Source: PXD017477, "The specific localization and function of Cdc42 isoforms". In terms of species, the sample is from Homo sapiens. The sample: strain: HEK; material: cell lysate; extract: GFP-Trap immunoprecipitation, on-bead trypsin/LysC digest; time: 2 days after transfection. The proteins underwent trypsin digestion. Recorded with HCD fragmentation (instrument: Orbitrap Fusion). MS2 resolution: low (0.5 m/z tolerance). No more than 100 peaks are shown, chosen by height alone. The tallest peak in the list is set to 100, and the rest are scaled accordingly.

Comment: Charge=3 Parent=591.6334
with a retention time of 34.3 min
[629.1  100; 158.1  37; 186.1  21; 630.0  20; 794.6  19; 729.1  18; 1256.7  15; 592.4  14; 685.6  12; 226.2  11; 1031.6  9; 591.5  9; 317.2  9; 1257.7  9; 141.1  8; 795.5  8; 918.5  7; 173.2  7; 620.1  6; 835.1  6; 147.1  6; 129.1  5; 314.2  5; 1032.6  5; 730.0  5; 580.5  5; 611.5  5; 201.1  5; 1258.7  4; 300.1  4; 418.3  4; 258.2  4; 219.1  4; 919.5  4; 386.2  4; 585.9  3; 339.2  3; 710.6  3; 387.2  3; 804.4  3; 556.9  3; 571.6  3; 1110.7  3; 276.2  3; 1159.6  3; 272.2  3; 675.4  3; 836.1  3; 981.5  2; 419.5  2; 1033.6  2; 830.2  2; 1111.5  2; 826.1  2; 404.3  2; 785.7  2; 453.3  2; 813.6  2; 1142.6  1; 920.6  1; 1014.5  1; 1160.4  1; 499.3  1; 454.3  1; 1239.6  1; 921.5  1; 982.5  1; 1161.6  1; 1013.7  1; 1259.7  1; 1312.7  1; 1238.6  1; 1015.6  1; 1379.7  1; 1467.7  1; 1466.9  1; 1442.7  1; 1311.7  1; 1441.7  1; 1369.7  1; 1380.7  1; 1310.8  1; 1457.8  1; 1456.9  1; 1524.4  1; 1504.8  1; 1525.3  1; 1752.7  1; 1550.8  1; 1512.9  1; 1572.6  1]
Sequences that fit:
1. NAMSLPQLNEKEAAEK (prob. 99%)
Mods: none; Molecular formula: C74H125N21O27S; Monoisotopic mass: 1771.8774 Da; Precursor neutral mass: 1771.878 Da; Order not shown by the fragments: N1-A2, K11-E12
Peaks accounted for: 129.1 y1-H2O | 147.1 y1 | 158.1 a2 | 186.1 b2 | 258.2 y2-H2O | 276.2 y2 | 300.1 b3-NH3 | 317.2 b3 | 386.2 b4-H2O | 418.3 y4 | 580.5 y10 2+ | 585.9 p-H2O 3+ | 629.1 y11 2+ | 675.4 y6 | 685.6 y12 2+ | 729.1 y13 2+ | 794.6 y14 2+ | 804.4 y7 | 918.5 y8 | 919.5 y8 13C | 1031.6 y9 | 1032.6 y9 13C | 1159.6 y10 | 1160.4 y10 13C | 1256.7 y11 | 1257.7 y11 13C